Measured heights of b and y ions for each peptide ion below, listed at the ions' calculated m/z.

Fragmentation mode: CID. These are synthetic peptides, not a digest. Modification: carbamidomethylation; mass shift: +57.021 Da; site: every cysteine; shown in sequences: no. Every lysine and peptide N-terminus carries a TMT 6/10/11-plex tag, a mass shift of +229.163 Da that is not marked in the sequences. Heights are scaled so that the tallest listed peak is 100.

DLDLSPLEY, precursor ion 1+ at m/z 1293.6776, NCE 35
458.281 (I=6) b2
521.261 (I=2) y4
573.308 (I=78) b3
686.392 (I=36) b4
773.424 (I=100) b5
870.477 (I=5) b6
949.488 (I=1) y8
983.561 (I=27) b7
1112.604 (I=87) b8

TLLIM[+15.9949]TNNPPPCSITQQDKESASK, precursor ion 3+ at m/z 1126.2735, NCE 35
376.276 (I=11) y1
444.302 (I=14) b2
463.308 (I=7) y2
534.345 (I=7) y3
554.342 (I=32) y6^2+
557.386 (I=32) b3
621.377 (I=18) y4
670.470 (I=36) b4
739.914 (I=7) y9^2+
750.419 (I=7) y5
790.438 (I=11) y10^2+
817.505 (I=14) b5
890.496 (I=18) y12^2+
918.553 (I=7) b6
1019.038 (I=18) y14^2+
1032.596 (I=18) b7
1067.564 (I=82) y15^2+
1107.677 (I=39) y6
1116.091 (I=100) y16^2+
1146.639 (I=71) b8
1173.112 (I=39) y17^2+
1222.704 (I=7) y7
1230.134 (I=14) y18^2+
1243.692 (I=11) b9
1280.657 (I=39) y19^2+
1314.200 (I=11) b19^2+
1350.763 (I=7) y8
1354.175 (I=18) y20^2+
1378.722 (I=32) b20^2+
1410.717 (I=25) y21^2+
1467.259 (I=7) y22^2+
1478.822 (I=4) y9
1523.801 (I=11) y23^2+
1579.869 (I=14) y10
1597.828 (I=4) b12

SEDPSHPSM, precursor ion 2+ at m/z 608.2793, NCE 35
237.090 (I=6) y2
334.143 (I=35) y3
441.711 (I=12) b6^2+
446.245 (I=3) b2
471.202 (I=3) y4
490.238 (I=3) b7^2+
533.754 (I=15) b8^2+
558.234 (I=5) y5
561.272 (I=100) b3
655.287 (I=64) y6
658.325 (I=1) b4
745.357 (I=12) b5
770.314 (I=1) y7
882.415 (I=81) b6

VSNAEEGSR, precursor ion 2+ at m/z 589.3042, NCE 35
175.119 (I=6) y1
262.151 (I=2) y2
289.132 (I=1) y5^2+
319.172 (I=55) y3
329.239 (I=26) b1
416.271 (I=8) b2
448.215 (I=73) y4
530.314 (I=16) b3
577.258 (I=12) y5
601.351 (I=12) b4
648.295 (I=8) y6
730.393 (I=100) b5
762.338 (I=6) y7
849.370 (I=52) y8
859.436 (I=78) b6
916.457 (I=14) b7
1003.489 (I=23) b8

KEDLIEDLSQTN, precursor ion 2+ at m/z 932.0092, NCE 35
362.167 (I=1) y3
449.199 (I=1) y4
562.283 (I=2) y5
587.428 (I=4) b1
593.858 (I=13) b6^2+
651.371 (I=100) b7^2+
677.310 (I=1) y6
707.913 (I=50) b8^2+
716.471 (I=7) b2
751.429 (I=24) b9^2+
806.353 (I=30) y7
815.459 (I=38) b10^2+
831.498 (I=47) b3
865.982 (I=47) b11^2+
944.582 (I=7) b4
1032.521 (I=4) y9
1057.666 (I=19) b5
1186.708 (I=13) b6
1301.735 (I=21) b7
1414.819 (I=14) b8
1501.851 (I=7) b9
1629.910 (I=2) b10

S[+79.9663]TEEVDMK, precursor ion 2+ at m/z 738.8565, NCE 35
361.209 (I=1) y4^2+
376.276 (I=27) y1
397.169 (I=11) b1
490.252 (I=2) y6^2+
498.216 (I=3) b2
507.316 (I=100) y2
540.776 (I=1) y7^2+
622.343 (I=26) y3
627.259 (I=12) b3
721.412 (I=60) y4
756.301 (I=14) b4
850.454 (I=17) y5
855.370 (I=16) b5
970.397 (I=46) b6
979.497 (I=7) y6
1080.544 (I=16) y7
1101.437 (I=7) b7